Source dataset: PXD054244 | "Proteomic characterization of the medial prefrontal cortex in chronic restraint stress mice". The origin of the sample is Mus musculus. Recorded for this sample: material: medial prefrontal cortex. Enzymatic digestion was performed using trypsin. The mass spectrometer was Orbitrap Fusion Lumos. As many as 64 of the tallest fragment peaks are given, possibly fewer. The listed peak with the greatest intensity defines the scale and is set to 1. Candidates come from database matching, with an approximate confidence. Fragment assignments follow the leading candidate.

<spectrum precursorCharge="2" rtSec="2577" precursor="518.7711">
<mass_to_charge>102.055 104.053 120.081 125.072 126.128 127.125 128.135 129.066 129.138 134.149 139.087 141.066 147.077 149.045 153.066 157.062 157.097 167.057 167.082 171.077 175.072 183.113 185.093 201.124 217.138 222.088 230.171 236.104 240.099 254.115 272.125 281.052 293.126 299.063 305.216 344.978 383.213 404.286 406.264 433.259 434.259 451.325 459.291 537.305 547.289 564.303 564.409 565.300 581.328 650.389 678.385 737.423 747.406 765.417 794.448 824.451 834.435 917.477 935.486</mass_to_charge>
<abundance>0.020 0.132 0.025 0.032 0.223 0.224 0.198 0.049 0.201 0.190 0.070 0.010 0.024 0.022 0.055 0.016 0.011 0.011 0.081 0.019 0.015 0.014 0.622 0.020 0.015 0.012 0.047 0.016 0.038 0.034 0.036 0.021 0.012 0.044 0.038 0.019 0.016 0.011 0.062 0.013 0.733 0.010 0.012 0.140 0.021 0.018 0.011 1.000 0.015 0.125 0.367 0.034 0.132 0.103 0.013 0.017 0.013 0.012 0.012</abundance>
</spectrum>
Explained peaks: 120.081 [F immonium]; 147.077 [internal-SS-28]; 157.062 [internal-SS-18]; 157.097 [a2]; 167.082 [b2-18]; 175.072 [internal-SS]; 183.113 [internal-SL-18]; 185.093 [b2]; 201.124 [internal-SL]; 254.115 [b3-18]; 272.125 [b3]; 383.213 [y7^2]; 547.289 [y5-18]; 565.300 [y5]; 678.385 [y6]; 747.406 [y7-18]; 765.417 [y7]; 834.435 [y8-18]
Rank 1: SPSSLSPFSK, probability 55% or something else, probability 45%
Precursor neutral mass: 1035.528 Da